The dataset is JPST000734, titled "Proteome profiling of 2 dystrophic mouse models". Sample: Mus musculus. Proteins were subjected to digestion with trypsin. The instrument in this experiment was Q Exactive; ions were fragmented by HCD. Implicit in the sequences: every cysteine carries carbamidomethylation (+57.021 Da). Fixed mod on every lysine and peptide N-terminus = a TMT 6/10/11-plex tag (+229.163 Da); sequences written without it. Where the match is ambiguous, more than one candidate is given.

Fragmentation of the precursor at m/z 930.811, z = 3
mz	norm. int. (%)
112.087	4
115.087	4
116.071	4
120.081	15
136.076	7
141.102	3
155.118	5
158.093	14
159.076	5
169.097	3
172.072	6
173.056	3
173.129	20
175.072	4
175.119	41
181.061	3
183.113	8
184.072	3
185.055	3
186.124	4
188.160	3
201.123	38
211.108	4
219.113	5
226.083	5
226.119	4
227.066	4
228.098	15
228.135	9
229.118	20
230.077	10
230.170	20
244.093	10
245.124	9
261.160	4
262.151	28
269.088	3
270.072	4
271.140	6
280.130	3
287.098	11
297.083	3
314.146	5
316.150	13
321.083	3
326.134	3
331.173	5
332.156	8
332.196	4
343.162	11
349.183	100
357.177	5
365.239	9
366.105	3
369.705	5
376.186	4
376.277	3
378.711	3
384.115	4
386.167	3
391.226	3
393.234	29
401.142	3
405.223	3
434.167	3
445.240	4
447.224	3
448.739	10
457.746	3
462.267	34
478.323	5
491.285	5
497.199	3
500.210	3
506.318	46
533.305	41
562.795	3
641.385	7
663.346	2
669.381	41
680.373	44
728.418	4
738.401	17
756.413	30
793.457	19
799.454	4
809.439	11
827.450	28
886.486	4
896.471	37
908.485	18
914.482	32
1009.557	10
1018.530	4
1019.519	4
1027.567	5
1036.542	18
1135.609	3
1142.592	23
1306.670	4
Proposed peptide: YLYSASIDLNDGNVQDIFALSSR
Conf.: 99%
Modified residues: only the fixed ones
Cleavages seen: 19 of 22
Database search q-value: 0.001
Protein: Kelch-like protein 41 (Klhl41, A2AUC9)
Residues: 90-112
Taxon: Mus musculus
Measured neutral mass: 2789.411 Da
Order not fixed by the main ion series: L9-D11, G12-N13
Labelled peaks: 349.183: y3, 506.318: b2, 680.373: y6, 175.119: y1, 669.381: b3, 533.305: y5, 201.123: int SI, 896.471: b6-18, 462.267: y4, 914.482: b6, 756.413: b4, 393.234: b1, 827.450: b5, 262.151: y2, 1142.592: b8, 229.118: int ID, 230.170: cleaved tag, 173.129: int SI-28, 793.457: y7, 1036.542: y9, 908.485: y8, 738.401: b4-18, 120.081: F immonium, 158.093: y1-17, 316.150: int SID, 343.162: int DLN, 809.439: b5-18, 287.098: int NDG, 230.077: int ND, 244.093: int QD, 1009.557: b7-18, 245.124: y2-17, 365.239: a1, 228.135: int LN, 332.156: y3-17, 183.113: int SI-18, 136.076: Y immonium, 641.385: a3, 172.072: int GN, 271.140: int GNV, 1027.567: b7, 331.173: y3-18, 357.177: int QDI, 478.323: a2, 219.113: int FA, 159.076: int SA, 332.196: int IFA, 445.240: y4-17, 1306.670: y12, 1019.519: y9-17, 1018.530: y9-18, 261.160: int IF, 728.418: a4, 376.186: int DIF, 112.087: R-17 immonium, 799.454: a5, 886.486: a6, 175.072: int SS, 1135.609: y10, 386.167: int DGNV, 173.056: int DG, 401.142: int NDGN, 447.224: int DIFA, 663.346: y6-17